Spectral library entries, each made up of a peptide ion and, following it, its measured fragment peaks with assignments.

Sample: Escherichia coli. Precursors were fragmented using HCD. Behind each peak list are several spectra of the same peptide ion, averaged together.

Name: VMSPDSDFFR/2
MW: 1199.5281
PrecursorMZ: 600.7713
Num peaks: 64
84.045 119
84.081 168
86.097 999
87.056 51
101.071 84
102.055 99
104.053 192 immonium M
110.072 228
120.081 494 immonium F
129.102 171
130.065 53
130.087 44
133.061 71
136.076 218
141.102 77
143.118 150
147.113 80
155.118 665
157.097 98 internal-SP-CO
157.134 61
158.092 55 y1-NH3
159.092 69
169.134 80
171.113 64
173.092 43
175.119 387 y1
185.092 99 internal-SP
185.129 44
185.165 69
187.108 57
187.144 96
201.124 72
203.121 754 a2
212.103 364
213.087 82 internal-PD
213.161 46
215.139 61
217.136 82
219.080 79 internal-MS
226.119 49
228.134 60
231.116 339 b2
244.166 61
251.150 65
254.150 45
271.176 46
273.120 110
274.119 91
274.187 56
282.109 70
318.149 75 b3
353.182 155
368.192 45
442.200 185 y7^2+
469.256 212 y3
485.716 46 y8^2+
584.282 53 y4
671.313 333 y5
718.410 132
752.349 47
786.339 255 y6
883.395 357 y7
970.425 461 y8
1101.468 51 y9
Reliability: near certain

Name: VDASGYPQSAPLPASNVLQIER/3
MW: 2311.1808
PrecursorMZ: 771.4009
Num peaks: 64
110.072 82
115.087 75
120.081 191
129.103 153
136.076 198 immonium Y
141.102 178
147.113 70
159.092 168
175.119 249 y1
183.150 220
187.072 49 internal-DA
187.108 73 a2
199.181 52
201.087 84
202.082 49 internal-SN
213.160 61 internal-VL
215.103 177 b2
226.119 316 internal-PQ
238.119 47
270.109 69
286.140 69 b3
295.140 181 internal-PQS-H2O
304.162 87 y2
313.115 49
313.151 157 internal-PQS
315.130 47
352.163 81
366.178 193
370.172 94 internal-PASN
383.193 53
411.188 70
417.246 120 y3
444.198 88
466.194 66
469.242 94 internal-PASNV
481.241 47 internal-PQSAP
494.188 106
545.305 205 y4
554.810 71 y10-H2O^2+
555.304 75 y10-NH3^2+
563.815 365 y10^2+
565.261 71 a6
566.330 52
575.247 70 b6-H2O
593.256 164 b6
597.305 107
658.389 589 y5
757.458 136 y6
784.367 51
871.501 164 y7
883.433 67
887.388 58 b9-H2O
958.427 64 b10-H2O
958.535 407 y8
976.437 128 b10
1017.533 57
1029.570 222 y9
1109.599 92 y10-NH3
1126.622 999 y10
1186.576 52 b12
1193.604 149
1239.707 49 y11
1336.760 375 y12
1494.833 59 y14
Reliability: near certain